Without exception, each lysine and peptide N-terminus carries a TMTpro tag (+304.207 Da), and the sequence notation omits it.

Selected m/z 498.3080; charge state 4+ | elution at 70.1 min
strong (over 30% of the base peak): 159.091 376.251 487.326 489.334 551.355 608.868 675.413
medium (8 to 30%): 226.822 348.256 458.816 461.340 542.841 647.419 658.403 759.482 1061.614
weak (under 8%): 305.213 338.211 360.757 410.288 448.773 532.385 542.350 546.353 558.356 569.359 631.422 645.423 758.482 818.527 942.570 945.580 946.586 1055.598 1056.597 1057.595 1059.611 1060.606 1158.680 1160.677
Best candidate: AIWVDQGPVLKR (very high)
Mods: only the fixed ones
Precursor error: +0.4 ppm
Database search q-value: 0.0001
Precursor neutral mass: 1989.203 Da
Residues whose order the peaks leave open: L10-R12
Peak labels: 159.091 is imm W, 305.213 is cleaved tag, 348.256 is a1, 360.757 is y3++, 376.251 is b1, 410.288 is y4++, 458.816 is y5++, 461.340 is a2, 487.326 is y6++, 489.334 is b2, 542.841 is y7-NH3++, 551.355 is y7++, 608.868 is y8++, 647.419 is a3, 658.403 is y9++, 675.413 is b3

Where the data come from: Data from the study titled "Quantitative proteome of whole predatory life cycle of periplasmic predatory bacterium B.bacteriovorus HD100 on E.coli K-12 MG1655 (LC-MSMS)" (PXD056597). Source organism: Bdellovibrio bacteriovorus HD100. Recorded for this sample: strain: HD100 and K-12 MG1655; material: cell pellet; genotype: wild type; medium: Ca/HEPES buffer. The peptides result from digestion with trypsin. MS/MS acquired on Orbitrap Fusion Lumos.